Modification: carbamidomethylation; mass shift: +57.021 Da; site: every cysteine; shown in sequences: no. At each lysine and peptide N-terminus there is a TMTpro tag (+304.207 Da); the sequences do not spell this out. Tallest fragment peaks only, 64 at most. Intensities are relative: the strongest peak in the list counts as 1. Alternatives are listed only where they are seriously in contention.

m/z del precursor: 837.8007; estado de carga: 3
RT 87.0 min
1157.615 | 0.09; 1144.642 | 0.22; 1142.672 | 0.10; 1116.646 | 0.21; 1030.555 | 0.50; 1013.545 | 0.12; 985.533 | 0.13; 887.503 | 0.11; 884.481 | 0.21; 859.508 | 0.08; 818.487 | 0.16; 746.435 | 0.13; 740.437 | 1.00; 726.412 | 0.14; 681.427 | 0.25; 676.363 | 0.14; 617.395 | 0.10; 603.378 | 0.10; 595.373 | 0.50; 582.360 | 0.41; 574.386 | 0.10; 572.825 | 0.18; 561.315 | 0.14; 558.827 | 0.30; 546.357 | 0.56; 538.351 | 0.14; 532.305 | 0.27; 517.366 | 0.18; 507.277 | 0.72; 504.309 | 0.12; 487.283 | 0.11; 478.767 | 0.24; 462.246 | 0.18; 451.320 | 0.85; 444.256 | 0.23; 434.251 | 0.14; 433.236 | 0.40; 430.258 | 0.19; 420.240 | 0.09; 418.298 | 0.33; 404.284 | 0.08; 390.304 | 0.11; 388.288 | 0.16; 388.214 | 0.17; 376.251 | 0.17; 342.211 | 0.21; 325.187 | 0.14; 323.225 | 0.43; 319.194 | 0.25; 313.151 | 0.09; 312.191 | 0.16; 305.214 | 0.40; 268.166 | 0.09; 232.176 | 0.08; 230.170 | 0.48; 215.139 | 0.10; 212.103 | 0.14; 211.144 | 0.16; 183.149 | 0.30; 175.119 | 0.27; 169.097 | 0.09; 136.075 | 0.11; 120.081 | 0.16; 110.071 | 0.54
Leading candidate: IQHGFSGIPITATGTMGSK
Confidence: secure
Modified residues: only the fixed ones
Mass error: -0.4 ppm
Explained intensity: 55%
Source protein: Inosine-5'-monophosphate dehydrogenase 1 (Impdh1, P50096)
Residues: 135-153
Protein's organism: Mus musculus
Observed mass: 2510.380 Da
Order not fixed by the main ion series: S6-I8, P9-I10, T11-A12, G14-T15
What each peak is:
- y1, 451.320
- y2, 538.351
- y3, 595.373
- y4, 726.412
- y6, 884.481
- y7, 985.533
- y9, 1157.615
- b1, 418.298
- b2, 546.357
- b3^2, 342.211
- b4, 740.437
- b5, 887.503
- b5^2, 444.256
- b8, 1144.642
- b8^2, 572.825
- b6-18^2, 478.767
- b7-18, 1013.545
- b7-18^2, 507.277
- a1, 390.304
- a5, 859.508
- a8, 1116.646
- internal IP-28, 183.149
- internal IP, 211.144
- internal IT, 215.139
- internal GIP, 268.166
- internal PIT, 312.191
- immonium H, 110.071
- immonium F, 120.081
- tag ion, 305.214

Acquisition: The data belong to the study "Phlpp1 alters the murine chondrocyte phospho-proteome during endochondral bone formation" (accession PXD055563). Organism(s): Mus musculus. Recorded for this sample: material: chondrocytes; extract: total protein (unenriched); fraction: 06. Digested with trypsin. Measured on Orbitrap Fusion Lumos.